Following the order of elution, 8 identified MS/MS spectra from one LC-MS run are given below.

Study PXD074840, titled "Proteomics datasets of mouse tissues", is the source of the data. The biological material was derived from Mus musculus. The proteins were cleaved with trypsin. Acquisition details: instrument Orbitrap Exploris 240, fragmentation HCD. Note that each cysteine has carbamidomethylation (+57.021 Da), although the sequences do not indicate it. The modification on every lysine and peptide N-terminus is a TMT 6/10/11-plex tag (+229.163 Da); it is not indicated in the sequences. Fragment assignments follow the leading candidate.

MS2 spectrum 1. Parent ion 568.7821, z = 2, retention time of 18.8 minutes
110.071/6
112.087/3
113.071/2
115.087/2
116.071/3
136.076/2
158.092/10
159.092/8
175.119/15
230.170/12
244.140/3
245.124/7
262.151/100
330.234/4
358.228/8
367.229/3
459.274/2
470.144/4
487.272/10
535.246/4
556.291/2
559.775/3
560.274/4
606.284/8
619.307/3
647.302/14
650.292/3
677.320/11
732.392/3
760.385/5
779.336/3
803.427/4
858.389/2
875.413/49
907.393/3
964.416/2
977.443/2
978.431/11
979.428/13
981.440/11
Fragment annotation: 175.12 = y1 +R, 262.15 = y2 +S, 650.29 = y5 +CLD, 779.34 = y6 +E, 358.23 = b1 +Q, 487.27 = b2 +E, 647.30 = b3 +C, 760.39 = b4 +L, 875.41 = b5 +D, 158.09 = y1-NH3, 244.14 = y2-H2O, 245.12 = y2-NH3, 858.39 = b5-NH3, 330.23 = a1, 459.27 = a2, 619.31 = a3, 732.39 = a4, 559.78 = precursor-H2O²⁺, 560.27 = precursor-NH3²⁺, 112.09 = R-NH3 immonium, 230.17 = intact tag
Sequences that fit:
1. QECLDSR - 99%

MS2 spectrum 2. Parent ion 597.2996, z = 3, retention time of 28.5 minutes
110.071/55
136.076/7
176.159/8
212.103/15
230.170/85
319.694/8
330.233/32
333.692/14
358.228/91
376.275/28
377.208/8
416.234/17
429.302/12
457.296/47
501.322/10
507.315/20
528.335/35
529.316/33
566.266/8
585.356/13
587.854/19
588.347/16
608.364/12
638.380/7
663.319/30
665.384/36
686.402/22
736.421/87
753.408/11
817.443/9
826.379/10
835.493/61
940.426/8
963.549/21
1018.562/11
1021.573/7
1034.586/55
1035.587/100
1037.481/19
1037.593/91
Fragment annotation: 566.27 = y4, 663.32 = y5 +P, 826.38 = y6 +Y, 940.43 = y7 +N, 1037.48 = y8 +P, 416.23 = b2 +GE, 529.32 = b3 +I, 333.69 = b4²⁺ +H, 753.41 = b5 +S, 377.21 = b5²⁺, 501.32 = a3, 110.07 = H immonium, 136.08 = Y immonium, 230.17 = intact tag
Sequences that fit:
1. GEIHSPNYPNNYR - 99%
Probable second peptide in the scan: QVAGTMK, charge 2, m/z 596.86; its peaks: 376.28 = y1, 457.30 = b2, 507.32 = y2, 528.34 = b3, 585.36 = b4, 608.36 = y3, 665.38 = y4, 686.40 = b5, 736.42 = y5, 817.44 = b6, 835.49 = y6

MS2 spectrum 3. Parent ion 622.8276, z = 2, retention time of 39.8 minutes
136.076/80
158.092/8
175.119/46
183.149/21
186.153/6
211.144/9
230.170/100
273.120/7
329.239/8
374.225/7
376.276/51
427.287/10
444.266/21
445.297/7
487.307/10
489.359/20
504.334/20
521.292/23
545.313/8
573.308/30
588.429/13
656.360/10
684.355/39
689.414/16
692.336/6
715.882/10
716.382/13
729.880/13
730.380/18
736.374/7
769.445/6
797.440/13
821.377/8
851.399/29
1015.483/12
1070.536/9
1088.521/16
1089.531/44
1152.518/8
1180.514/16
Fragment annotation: 175.12 = y1 +R, 374.23 = b2 +GS, 521.29 = b3 +F, 684.36 = b4 +Y, 797.44 = b5 +I, 1070.54 = b8 +TGD, 158.09 = y1-NH3, 273.12 = y2-NH3, 656.36 = a4, 769.45 = a5, 136.08 = Y immonium, 230.17 = intact tag
Sequences that fit:
1. GSFYITGDR - 99%
Probable second peptide in the scan: VDEYDYSKPIQGQQK, charge 4, m/z 622.09; its peaks: 376.28 = y1, 444.27 = b2, 504.33 = y2, 573.31 = b3, 689.41 = y4, 736.37 = b4, 851.40 = b5

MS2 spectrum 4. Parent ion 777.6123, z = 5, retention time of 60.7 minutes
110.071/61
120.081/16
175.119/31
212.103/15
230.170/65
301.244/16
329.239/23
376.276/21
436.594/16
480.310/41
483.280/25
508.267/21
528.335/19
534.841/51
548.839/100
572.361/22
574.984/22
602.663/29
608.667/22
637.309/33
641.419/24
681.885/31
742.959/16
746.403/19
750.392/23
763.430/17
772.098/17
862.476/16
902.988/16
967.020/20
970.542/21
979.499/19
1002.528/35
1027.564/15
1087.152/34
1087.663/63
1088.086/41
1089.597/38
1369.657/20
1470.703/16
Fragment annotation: 175.12 = y1 +R, 508.27 = y3 +WF, 637.31 = y4 +E, 750.39 = y5 +I, 979.50 = y7 +TQ, 1369.66 = y10 +FNE, 1470.70 = y11 +T, 480.31 = b4²⁺, 548.84 = b5²⁺ +H, 436.59 = b7³⁺ +PN, 574.98 = b11³⁺, 608.67 = b12³⁺ +T, 110.07 = H immonium, 120.08 = F immonium, 230.17 = intact tag
Sequences that fit:
1. CVIKHPNGTQETILLNHTFNETQIEWFR - 90%
Probable second peptide in the scan: VAGALAEEGMGLEEITKR, charge 3, m/z 778.10; its peaks: 528.34 = b4, 641.42 = b5, 970.54 = b8, 1027.56 = b9

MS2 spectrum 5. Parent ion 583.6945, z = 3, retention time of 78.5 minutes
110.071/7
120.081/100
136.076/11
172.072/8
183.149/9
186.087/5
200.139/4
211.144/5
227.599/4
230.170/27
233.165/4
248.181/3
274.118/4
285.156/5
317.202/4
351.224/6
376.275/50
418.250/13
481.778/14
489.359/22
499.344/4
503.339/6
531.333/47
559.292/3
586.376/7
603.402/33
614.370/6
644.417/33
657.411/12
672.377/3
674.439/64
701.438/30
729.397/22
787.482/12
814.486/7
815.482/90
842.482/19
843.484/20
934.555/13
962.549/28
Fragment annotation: 376.28 = y1 +K, 489.36 = y2 +L, 603.40 = y3 +N, 674.44 = y4 +A, 317.20 = b1 +S, 418.25 = b2 +T, 531.33 = b3 +I, 644.42 = b4 +I, 701.44 = b5 +G, 815.48 = b6 +N, 962.55 = b7 +F, 586.38 = y3-NH3, 657.41 = y4-NH3, 503.34 = a3, 787.48 = a6, 934.56 = a7, 172.07 = int. GN, 186.09 = int. AN, 285.16 = int. IGN, 120.08 = F immonium, 230.17 = intact tag
Sequences that fit:
1. STIIGNFIANLK - 99%

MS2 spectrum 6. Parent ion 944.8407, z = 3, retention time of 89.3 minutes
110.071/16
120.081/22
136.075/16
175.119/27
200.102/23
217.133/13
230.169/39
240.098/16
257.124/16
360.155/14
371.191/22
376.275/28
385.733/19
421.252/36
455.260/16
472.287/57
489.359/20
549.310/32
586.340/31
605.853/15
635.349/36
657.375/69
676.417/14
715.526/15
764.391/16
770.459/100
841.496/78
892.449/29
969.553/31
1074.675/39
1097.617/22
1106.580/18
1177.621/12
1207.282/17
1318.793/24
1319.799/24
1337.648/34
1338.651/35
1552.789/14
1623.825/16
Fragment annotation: 175.12 = y1 +R, 472.29 = y4 +PSI, 635.35 = y5 +Y, 764.39 = y6 +E, 892.45 = y7 +Q, 1106.58 = y9 +TL, 1177.62 = y10 +A, 1337.65 = y11 +C, 586.34 = b3 +QLD, 657.38 = b4 +A, 770.46 = b5 +L, 841.50 = b6 +A, 969.55 = b7 +Q, 1097.62 = b8 +Q, 455.26 = y4-NH3, 200.10 = int. AQ, 257.12 = int. QQ, 371.19 = int. LQE, 136.08 = Y immonium, 230.17 = intact tag, 1338.65 = y11+i
Sequences that fit:
1. QLDALAQQIATLCATLQEYPSIR - 99%

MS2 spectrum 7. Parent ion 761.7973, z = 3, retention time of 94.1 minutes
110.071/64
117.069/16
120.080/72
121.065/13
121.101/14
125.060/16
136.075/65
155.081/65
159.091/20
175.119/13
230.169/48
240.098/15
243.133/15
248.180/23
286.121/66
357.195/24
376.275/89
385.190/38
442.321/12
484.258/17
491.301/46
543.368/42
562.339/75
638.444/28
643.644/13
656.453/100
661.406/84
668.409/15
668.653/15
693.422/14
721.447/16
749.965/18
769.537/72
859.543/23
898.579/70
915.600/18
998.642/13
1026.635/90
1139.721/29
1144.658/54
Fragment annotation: 376.28 = y1 +K, 491.30 = y2 +D, 562.34 = y3 +A, 661.41 = y4 +V, 859.54 = y6 +VV, 1144.66 = y9 +PGM, 442.32 = b2 +VL, 543.37 = b3 +T, 656.45 = b4 +I, 769.54 = b5 +L, 898.58 = b6 +E, 1026.64 = b7 +Q, 1139.72 = b8 +I, 638.44 = b4-H2O, 998.64 = a7, 155.08 = int. PG, 243.13 = int. LE, 286.12 = int. PGM, 385.19 = int. PGMV, 484.26 = int. PGMVV, 230.17 = intact tag
Sequences that fit:
1. VLTILEQIPGMVVVADK - 99%

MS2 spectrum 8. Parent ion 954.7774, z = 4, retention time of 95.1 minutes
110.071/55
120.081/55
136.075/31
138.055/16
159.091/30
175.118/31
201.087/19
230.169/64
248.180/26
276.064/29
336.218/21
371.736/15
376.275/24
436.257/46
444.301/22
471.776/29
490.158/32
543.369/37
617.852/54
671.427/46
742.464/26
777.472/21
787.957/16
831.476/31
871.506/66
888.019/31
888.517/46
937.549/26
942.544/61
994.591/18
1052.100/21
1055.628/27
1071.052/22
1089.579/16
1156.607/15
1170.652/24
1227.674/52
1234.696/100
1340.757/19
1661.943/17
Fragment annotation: 175.12 = y1 +R, 1234.70 = y8, 617.85 = y8²⁺, 787.96 = y11²⁺ +LNI, 1661.94 = y12 +S, 831.48 = y12²⁺, 888.02 = y13²⁺ +I, 937.55 = y14²⁺ +V, 444.30 = b2 +TL, 543.37 = b3 +V, 671.43 = b4 +Q, 742.46 = b5 +A, 871.51 = b6 +E, 942.54 = b7 +A, 1055.63 = b8 +L, 1170.65 = b9 +D, 1227.67 = b10 +G, 1340.76 = b11 +I, 201.09 = int. AE, 276.06 = int. CD, 490.16 = int. CDVD, 120.08 = F immonium, 230.17 = intact tag, 888.52 = y13²⁺+i
Sequences that fit:
1. TLVQAEALDGICDVDLVISLNIPFETLKDR - 99%